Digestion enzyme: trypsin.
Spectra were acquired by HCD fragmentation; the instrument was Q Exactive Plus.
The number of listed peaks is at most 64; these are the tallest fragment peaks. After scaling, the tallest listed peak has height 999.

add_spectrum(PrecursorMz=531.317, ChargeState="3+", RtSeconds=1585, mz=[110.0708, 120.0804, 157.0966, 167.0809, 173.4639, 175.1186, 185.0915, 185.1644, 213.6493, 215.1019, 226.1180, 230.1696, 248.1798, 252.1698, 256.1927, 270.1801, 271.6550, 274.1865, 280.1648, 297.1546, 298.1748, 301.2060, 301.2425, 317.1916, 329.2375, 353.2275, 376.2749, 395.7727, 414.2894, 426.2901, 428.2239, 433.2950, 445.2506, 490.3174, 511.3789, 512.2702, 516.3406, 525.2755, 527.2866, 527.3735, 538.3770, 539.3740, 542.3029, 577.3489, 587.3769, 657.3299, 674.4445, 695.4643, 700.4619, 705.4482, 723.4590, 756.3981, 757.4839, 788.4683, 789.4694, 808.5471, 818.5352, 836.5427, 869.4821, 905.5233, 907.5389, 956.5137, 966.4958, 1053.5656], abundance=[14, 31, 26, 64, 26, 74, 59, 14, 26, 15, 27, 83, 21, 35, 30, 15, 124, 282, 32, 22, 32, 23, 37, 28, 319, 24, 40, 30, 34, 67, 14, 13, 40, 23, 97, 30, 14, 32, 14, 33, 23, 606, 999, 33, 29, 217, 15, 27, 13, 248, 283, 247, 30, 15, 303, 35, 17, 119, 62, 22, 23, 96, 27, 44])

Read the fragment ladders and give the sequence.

The precursor sits at m/z 531.317 with charge 3+, so the neutral mass is 1590.929 Da.

y series, C-terminal residue first, counted from water plus a proton (19.018):
y1 175.1186: +156.1008 = R
y3 317.1916: +142.0730 = a mass that would fit A + A
y4 445.2506: +128.0590 = Q
y5 542.3029: +97.0523 = P
y6 657.3299: +115.0270 = D
y7 756.3981: +99.0682 = V
y8 869.4821: +113.0840 = L/I
y9 956.5137: +87.0316 = S
y10 1053.5656: +97.0519 = P
Whole peptide (MH+) minus the last y ion: 538.37 = a gap that this step does not resolve

We read the b series from the N-terminus, starting from a proton (1.007):
b1 329.2375: +328.2302 = V with the terminal +229.16
b2 426.2901: +97.0526 = P
b3 539.3740: +113.0839 = L/I
b5 723.4590: +184.0850 = perhaps P + S (order unknown)
b6 836.5427: +113.0837 = L/I

Combined: (+229.16)-VPLPSLVDPQ{142.0730}R. These steps give only the mass of each gap. L = Leu or Ile.

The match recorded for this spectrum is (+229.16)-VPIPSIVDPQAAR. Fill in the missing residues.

142.0730 = AA (calculated 142.074)
The peptide's calculated mass is 1590.930 Da.

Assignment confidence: secure
Peak identities: 175.1186 -> y1, 317.1916 -> y3, 445.2506 -> y4, 542.3029 -> y5, 271.6550 -> y5^2+, 657.3299 -> y6, 756.3981 -> y7, 869.4821 -> y8, 956.5137 -> y9, 1053.5656 -> y10, 527.2866 -> y10^2+, 329.2375 -> b1, 426.2901 -> b2, 539.3740 -> b3, 723.4590 -> b5, 836.5427 -> b6, 428.2239 -> y4-NH3, 525.2755 -> y5-NH3, 705.4482 -> b5-H2O, 818.5352 -> b6-H2O, 301.2425 -> a1, 511.3789 -> a3, 695.4643 -> a5, 808.5471 -> a6, 157.0966 -> internal PS-CO, 167.0809 -> internal PS-H2O, 185.0915 -> internal PS, 215.1019 -> internal VD, 226.1180 -> internal PQ, 280.1648 -> internal IPS-H2O, 297.1546 -> internal PQA, 298.1748 -> internal IPS, 512.2702 -> internal PSIVD, 230.1696 -> cleaved tag